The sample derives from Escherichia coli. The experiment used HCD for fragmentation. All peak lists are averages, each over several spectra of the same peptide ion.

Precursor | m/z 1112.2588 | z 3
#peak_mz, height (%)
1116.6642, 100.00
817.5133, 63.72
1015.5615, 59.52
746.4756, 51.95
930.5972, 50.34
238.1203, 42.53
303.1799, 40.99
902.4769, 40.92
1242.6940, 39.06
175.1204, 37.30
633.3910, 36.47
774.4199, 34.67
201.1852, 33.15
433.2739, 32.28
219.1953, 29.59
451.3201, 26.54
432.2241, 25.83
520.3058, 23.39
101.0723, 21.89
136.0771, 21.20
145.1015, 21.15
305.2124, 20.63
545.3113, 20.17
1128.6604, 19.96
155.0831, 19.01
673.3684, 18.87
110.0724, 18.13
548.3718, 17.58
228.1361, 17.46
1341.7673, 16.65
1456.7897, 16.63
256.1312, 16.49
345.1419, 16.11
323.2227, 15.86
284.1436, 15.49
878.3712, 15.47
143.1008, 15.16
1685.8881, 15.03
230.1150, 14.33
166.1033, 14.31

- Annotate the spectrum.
  101.0723  imm Q
155.0831  int PG
175.1204  y1
228.1361  int NI
230.1150  int TQ
238.1203  int PGT-H2O
256.1312  int PGT
303.1799  y2
305.2124  tag ion
345.1419  int TQD
432.2241  y3
433.2739  b1
520.3058  b2
545.3113  y4
633.3910  b3
673.3684  y5
746.4756  b4
774.4199  y6
817.5133  b5
902.4769  y7
930.5972  b6
1015.5615  y8
1116.6642  b8
1128.6604  y9
1242.6940  y10
1341.7673  y11
1456.7897  y12
1685.8881  y14

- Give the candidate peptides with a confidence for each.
  * [iTRAQ8plex]-QSILALGEPGTFMTQDVNIIQTQIEQR, 99%

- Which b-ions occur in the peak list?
  b1, b2, b3, b4, b5, b6 and b8.